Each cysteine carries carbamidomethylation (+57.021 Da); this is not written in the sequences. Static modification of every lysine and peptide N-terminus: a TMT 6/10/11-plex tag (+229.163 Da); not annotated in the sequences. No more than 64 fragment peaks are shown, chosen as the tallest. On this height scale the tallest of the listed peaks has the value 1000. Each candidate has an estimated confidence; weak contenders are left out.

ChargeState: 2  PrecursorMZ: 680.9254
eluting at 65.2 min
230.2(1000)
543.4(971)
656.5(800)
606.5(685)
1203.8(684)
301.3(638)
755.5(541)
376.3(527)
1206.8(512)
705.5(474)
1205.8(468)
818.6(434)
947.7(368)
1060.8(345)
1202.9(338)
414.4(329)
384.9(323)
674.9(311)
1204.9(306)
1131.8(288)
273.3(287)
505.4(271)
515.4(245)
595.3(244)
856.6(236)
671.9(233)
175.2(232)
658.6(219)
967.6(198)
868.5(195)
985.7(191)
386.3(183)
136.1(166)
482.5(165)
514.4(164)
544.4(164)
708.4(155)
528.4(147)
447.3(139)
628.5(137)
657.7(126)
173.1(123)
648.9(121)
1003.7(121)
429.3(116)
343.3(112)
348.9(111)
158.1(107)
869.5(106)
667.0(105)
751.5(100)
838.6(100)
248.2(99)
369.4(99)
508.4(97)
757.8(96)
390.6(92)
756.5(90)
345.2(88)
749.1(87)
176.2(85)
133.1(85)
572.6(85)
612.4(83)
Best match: ALELVTEK
Certainty: very high
Modifications: only the fixed ones
Elemental formula: C56[13C]8H111N11[15N]2O18
Protein: Corrinoid adenosyltransferase MMAB (MMAB, Q96EY8)
Protein's organism: Homo sapiens
Precursor neutral mass: 1359.836 Da
Cleavage: one end was not made by the enzyme
Peaks accounted for: 273.3 [a_1], 301.3 [b_1], 376.3 [y_1], 386.3 [a_2], 414.4 [b_2], 505.4 [y_2], 515.4 [a_3], 543.4 [b_3], 544.4 [b_3 isotope], 606.5 [y_3], 628.5 [a_4], 656.5 [b_4], 657.7 [b_4 isotope], 671.9 [prec-H2O++], 705.5 [y_4], 755.5 [b_5], 756.5 [b_5 isotope], 818.6 [y_5], 838.6 [b_6-H2O], 856.6 [b_6], 947.7 [y_6], 967.6 [b_7-H2O], 985.7 [b_7], 1060.8 [y_7]

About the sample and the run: Derived from Homo sapiens. The peptides result from digestion with trypsin. These are HCD spectra acquired on Orbitrap Fusion. Fragments were measured at unit resolution, so match them within 0.5 m/z.